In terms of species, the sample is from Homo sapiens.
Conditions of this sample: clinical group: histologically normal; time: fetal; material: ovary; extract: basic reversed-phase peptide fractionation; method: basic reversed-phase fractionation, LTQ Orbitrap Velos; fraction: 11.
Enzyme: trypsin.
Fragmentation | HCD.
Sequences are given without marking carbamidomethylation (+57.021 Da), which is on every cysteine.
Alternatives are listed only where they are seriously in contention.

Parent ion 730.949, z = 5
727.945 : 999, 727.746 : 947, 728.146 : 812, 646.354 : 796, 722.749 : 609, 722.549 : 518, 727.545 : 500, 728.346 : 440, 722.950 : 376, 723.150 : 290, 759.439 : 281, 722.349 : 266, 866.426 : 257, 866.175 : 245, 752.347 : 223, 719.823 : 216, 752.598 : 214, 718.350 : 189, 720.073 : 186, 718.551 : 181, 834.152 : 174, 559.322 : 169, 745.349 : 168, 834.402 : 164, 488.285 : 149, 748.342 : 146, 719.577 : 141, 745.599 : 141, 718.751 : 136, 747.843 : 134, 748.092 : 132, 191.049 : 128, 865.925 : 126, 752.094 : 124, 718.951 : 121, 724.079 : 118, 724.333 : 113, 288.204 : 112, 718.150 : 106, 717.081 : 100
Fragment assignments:
288.204	y2 +LR
488.285	y4 +AE
559.322	y5 +A
646.354	y6 +S
759.439	y7 +I
191.049	b1 +(+43.01)-M(+15.99)
718.150	precursor-CH4SO^5+
727.545	precursor-NH3^5+
718.350	precursor-CH4SO^5+ isotope
718.551	precursor-CH4SO^5+ 2nd isotope
718.751	precursor-CH4SO^5+ 3rd isotope
727.746	precursor-NH3^5+ isotope
727.945	precursor-NH3^5+ 2nd isotope
728.146	precursor-NH3^5+ 3rd isotope
Rank 1: (+43.01)-M(+15.99)KDTDSEEEIREAFRVFDKDGNGYISAAELR
Reliability: about even, 60%
Lower-ranked matches: other, about even, 40%
Measured neutral mass: 3649.709 Da